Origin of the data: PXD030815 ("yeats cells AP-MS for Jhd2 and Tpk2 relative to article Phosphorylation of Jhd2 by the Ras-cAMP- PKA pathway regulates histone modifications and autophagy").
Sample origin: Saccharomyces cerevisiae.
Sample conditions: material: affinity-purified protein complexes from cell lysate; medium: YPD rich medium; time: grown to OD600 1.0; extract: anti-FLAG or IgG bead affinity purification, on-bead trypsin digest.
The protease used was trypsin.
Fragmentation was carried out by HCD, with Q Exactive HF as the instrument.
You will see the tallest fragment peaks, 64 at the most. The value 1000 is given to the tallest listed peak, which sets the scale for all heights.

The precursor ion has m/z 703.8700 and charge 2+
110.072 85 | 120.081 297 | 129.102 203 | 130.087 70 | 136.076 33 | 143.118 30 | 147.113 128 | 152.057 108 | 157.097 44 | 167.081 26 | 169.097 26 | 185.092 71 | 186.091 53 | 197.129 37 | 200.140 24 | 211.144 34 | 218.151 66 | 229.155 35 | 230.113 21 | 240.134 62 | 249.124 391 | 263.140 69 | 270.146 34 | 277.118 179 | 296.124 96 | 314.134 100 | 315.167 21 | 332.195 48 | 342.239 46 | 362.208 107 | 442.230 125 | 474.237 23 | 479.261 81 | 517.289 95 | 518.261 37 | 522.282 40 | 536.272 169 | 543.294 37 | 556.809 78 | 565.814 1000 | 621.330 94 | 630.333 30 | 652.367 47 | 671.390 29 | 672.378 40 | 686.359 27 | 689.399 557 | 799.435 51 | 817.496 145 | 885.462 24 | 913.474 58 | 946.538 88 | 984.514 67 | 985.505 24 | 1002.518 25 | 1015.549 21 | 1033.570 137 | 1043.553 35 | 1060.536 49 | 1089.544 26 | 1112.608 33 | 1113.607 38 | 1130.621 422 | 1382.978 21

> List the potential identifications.
1. FEPSEKPIFNAK [0.99]

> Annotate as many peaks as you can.
Imm-F = 120.081 | y1-18 = 129.102 | y1-17 = 130.087 | y1 = 147.113 | internal PS-28 = 157.097 | internal PS-18 = 167.081 | internal PS = 185.092 | y2-18 = 200.140 | internal PI = 211.144 | y2 = 218.151 | a2 = 249.124 | b2 = 277.118 | internal EPS-18 = 296.124 | internal EPS = 314.134 | y3-17 = 315.167 | y3 = 332.195 | internal PSEK = 442.230 | y4 = 479.261 | y9^2 = 517.289 | internal PIFNA = 543.294 | y10-18^2 = 556.809 | y10^2 = 565.814 | y11-18^2 = 621.330 | y11^2 = 630.333 | internal PSEKPI = 652.367 | y6-17 = 672.378 | y6 = 689.399 | y7 = 817.496 | y8 = 946.538 | y9-18 = 1015.549 | y9 = 1033.570 | y10-18 = 1112.608 | y10-18 isotope = 1113.607 | y10 = 1130.621

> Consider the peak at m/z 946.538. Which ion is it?
Ion y8 is the peak at m/z 946.538: the last 8 residues (EKPIFNAK), charge 1+.